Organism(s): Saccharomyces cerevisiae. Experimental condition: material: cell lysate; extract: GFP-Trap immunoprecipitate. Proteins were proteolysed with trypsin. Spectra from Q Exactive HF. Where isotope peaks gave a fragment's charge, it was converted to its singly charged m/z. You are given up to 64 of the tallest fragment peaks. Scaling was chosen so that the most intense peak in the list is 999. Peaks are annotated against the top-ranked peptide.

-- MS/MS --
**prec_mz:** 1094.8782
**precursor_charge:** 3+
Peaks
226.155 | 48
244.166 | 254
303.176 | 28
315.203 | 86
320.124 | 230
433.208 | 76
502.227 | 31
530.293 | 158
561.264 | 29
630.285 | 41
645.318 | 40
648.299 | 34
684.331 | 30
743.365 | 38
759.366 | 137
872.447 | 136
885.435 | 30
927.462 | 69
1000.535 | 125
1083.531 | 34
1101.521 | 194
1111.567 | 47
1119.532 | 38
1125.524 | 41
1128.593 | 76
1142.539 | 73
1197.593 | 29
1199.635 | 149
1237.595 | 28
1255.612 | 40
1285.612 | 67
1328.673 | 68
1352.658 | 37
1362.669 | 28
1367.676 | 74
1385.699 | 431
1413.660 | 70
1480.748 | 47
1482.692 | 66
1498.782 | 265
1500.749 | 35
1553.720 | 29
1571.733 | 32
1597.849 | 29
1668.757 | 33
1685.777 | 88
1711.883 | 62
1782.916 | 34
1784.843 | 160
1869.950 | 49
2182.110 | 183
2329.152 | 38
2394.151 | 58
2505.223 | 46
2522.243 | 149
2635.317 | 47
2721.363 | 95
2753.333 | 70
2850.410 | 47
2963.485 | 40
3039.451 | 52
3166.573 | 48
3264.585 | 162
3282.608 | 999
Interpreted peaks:
y2-H2O+	226.155
y2+	244.166
y3+	315.203
y5+	530.293
b6+	630.285
y6+	645.318
b7+	743.365
y7+	759.366
y8+	872.447
y9+	1000.535
b10+	1101.521
y10-NH3+	1111.567
y10+	1128.593
b23-NH3++	1197.593
y11+	1199.635
b12+	1285.612
y12+	1328.673
y13-H2O+	1367.676
y13+	1385.699
b13+	1413.660
b14-H2O+	1482.692
y14+	1498.782
b15-H2O+	1553.720
b15+	1571.733
y15+	1597.849
b16-NH3+	1668.757
b16+	1685.777
y16+	1711.883
y17+	1782.916
b17+	1784.843
y18+	1869.950
y21+	2182.110
b23-NH3+	2394.151
y24-H2O+	2522.243
y25-H2O+	2635.317
b26+	2753.333
y27-H2O+	2850.410
y28-H2O+	2963.485
b29+	3039.451
p+	3282.608
Suggested sequence: N(-nh3)GFIQSLKDDPSQSANVLGEAQKLNDSQAPK
Certainty: 50%
Alternatives: NGFIQ(-nh3)SLKDDPSQSANVLGEAQKLNDSQAPK 20%
Neutral mass: 3281.613 Da